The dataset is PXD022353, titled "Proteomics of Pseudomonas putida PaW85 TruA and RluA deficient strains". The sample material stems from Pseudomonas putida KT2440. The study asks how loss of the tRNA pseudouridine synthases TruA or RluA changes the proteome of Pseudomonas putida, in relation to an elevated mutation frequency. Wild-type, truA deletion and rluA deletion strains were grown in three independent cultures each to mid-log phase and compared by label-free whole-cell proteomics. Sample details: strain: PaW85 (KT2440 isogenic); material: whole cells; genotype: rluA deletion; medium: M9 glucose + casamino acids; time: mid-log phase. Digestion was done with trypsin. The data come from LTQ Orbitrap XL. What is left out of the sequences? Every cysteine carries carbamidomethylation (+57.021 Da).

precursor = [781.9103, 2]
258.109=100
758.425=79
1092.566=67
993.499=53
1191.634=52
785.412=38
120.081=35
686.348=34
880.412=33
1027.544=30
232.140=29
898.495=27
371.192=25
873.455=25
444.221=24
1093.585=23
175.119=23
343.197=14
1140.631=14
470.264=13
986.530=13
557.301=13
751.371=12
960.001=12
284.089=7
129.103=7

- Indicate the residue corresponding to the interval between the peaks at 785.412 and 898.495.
  Subtraction gives 113.083, which matches the residue mass of leucine or isoleucine (L/I) (113.084).

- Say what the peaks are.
  y1: 175.119
y2: 232.140
y4: 444.221
y5: 557.301
y6: 686.348
y7: 785.412
y8: 898.495
y9: 1027.544
y10: 1140.631
b3-H2O: 258.109
imm F: 120.081

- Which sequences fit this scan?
  STSFLEIVELPDGR
Certainty: 0.90